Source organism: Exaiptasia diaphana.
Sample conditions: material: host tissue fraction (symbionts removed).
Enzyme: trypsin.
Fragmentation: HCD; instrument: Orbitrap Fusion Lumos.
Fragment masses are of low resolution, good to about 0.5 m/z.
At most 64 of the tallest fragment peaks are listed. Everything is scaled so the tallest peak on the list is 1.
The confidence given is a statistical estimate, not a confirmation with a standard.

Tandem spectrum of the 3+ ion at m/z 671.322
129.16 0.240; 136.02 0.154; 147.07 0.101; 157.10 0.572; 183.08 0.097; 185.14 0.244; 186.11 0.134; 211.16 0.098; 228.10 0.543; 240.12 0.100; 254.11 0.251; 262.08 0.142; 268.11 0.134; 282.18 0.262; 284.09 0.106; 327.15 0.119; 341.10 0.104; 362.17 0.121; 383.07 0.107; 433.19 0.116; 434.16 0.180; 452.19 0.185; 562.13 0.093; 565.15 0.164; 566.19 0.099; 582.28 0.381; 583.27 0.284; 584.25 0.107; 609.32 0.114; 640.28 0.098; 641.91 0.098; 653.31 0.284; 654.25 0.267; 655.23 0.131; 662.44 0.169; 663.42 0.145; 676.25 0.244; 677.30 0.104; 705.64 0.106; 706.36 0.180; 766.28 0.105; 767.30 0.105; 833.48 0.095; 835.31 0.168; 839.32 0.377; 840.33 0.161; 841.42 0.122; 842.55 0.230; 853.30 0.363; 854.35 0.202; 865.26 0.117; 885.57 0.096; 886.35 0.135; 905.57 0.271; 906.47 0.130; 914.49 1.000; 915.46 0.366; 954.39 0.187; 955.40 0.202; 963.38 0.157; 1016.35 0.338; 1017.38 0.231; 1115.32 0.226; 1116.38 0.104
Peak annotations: 147.07 y1 +K, 341.10 y2 +H[Carbamidomethyl], 833.48 y6, 641.91 y10 2+, 452.19 y11 3+ +A, 842.55 y15 2+, 562.13 y15 3+, 886.35 y16 2+ +S, 914.49 y17 2+ +G, 185.14 b2 +AI, 129.16 y1-H2O, 157.10 a2, 136.02 Y immonium
Leading candidate: AIGSGSEGAQHALEEAYH[Carbamidomethyl]K
How sure: very low, 35%
Other possibilities: AIGSGSEGAQHALEE[Carbamidomethyl]AYHK - very low, 20%; AIGSGSEGAQHALE[Carbamidomethyl]EAYHK - very low, 20%
Neutral mass: 2010.944 Da